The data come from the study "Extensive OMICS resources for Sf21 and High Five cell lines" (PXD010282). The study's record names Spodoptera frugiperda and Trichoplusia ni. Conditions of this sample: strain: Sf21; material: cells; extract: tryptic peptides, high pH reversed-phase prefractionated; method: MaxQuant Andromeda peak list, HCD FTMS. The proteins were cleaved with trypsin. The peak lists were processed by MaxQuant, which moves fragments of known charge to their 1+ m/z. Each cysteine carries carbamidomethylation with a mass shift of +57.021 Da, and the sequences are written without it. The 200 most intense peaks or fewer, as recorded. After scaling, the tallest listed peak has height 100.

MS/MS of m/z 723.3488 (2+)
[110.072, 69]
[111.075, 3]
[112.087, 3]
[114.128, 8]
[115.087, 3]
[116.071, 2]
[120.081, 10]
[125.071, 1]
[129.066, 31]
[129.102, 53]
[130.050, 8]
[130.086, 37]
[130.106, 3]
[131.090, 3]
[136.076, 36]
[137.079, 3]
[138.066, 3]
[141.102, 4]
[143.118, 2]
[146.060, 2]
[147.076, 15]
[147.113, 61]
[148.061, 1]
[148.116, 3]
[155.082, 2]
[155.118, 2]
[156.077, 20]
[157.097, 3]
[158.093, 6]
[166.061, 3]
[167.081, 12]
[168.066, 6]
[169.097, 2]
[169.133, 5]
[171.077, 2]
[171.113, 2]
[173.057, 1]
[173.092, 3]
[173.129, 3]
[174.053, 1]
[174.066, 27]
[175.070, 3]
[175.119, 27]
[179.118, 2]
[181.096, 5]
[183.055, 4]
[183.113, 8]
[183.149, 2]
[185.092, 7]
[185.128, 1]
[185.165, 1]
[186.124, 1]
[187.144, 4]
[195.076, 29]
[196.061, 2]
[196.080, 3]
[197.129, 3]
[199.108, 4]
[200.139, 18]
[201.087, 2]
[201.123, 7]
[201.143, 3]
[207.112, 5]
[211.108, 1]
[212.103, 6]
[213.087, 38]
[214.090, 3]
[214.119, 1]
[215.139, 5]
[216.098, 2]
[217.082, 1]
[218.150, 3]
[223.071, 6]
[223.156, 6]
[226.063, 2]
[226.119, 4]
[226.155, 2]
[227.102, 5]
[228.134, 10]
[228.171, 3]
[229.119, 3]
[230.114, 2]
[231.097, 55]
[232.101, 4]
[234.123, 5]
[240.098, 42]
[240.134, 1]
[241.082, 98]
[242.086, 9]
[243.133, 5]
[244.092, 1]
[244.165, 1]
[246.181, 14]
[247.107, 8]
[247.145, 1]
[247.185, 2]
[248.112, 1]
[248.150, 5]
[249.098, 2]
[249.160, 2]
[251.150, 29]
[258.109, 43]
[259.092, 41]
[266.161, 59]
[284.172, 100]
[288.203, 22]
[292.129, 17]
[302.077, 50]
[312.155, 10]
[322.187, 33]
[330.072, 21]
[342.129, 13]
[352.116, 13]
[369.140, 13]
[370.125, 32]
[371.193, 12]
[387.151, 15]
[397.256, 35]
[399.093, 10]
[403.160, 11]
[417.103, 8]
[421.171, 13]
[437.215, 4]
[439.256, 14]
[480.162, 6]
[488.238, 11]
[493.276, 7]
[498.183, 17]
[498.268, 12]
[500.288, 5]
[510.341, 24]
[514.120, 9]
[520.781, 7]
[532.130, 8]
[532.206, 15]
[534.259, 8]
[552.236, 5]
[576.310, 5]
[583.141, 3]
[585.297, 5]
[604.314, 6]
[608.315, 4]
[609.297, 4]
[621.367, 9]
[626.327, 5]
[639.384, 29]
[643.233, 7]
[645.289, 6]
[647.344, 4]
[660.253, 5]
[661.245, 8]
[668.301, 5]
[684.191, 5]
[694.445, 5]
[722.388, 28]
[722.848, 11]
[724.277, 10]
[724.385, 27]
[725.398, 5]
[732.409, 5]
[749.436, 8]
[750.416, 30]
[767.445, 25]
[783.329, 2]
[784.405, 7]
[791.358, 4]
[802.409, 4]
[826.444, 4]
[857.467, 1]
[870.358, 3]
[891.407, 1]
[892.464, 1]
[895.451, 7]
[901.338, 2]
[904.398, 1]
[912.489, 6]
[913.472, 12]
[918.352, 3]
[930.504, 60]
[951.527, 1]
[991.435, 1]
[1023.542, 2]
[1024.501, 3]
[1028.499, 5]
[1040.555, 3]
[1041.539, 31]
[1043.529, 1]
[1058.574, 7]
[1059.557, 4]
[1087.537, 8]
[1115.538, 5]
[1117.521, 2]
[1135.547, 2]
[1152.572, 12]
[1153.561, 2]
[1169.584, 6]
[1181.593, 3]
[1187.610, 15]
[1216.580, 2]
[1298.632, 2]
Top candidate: EEEQYQELLHK 99%
Modifications: none; Molecular formula: C63H96N16O23; Matched intensity: 56%; Bonds covered: 9 of 10; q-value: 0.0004; Order not shown by the fragments: none
Assignments:
110.072  H immonium
111.075  H immonium isotope
129.102  y(1)-H2O
130.086  y(1)-NH3
130.106  y(1)-H2O isotope
131.090  y(1)-NH3 isotope
136.076  Y immonium
137.079  Y immonium isotope
147.113  y(1)
148.116  y(1) isotope
215.139  EL-CO internal
223.156  LH-CO internal
230.114  EQ-CO internal
231.097  a(2)
232.101  a(2) isotope
240.098  EQ-H2O internal
241.082  b(2)-H2O
242.086  b(2)-H2O isotope
243.133  EL internal
251.150  LH internal
258.109  EQ internal
259.092  b(2)
266.161  y(2)-H2O
284.172  y(2)
292.129  QY internal
369.140  EEQ-H2O internal
370.125  b(3)-H2O
371.193  QEL internal
387.151  EEQ internal
397.256  y(3)
403.160  EQY-H2O internal
421.171  EQY internal
493.276  ELLH internal
498.183  b(4)-H2O
510.341  y(4)
520.781  y(8)-H2O++
534.259  YQEL internal
585.297  y(9)-H2O++
621.367  y(5)-H2O
639.384  y(5)
661.245  b(5)-H2O
749.436  y(6)-H2O
750.416  y(6)-NH3
767.445  y(6)
912.489  y(7)-H2O
913.472  y(7)-NH3
918.352  b(7)-H2O
930.504  y(7)
1040.555  y(8)-H2O
1041.539  y(8)-NH3
1058.574  y(8)
1169.584  y(9)-H2O
1187.610  y(9)
1298.632  y(10)-H2O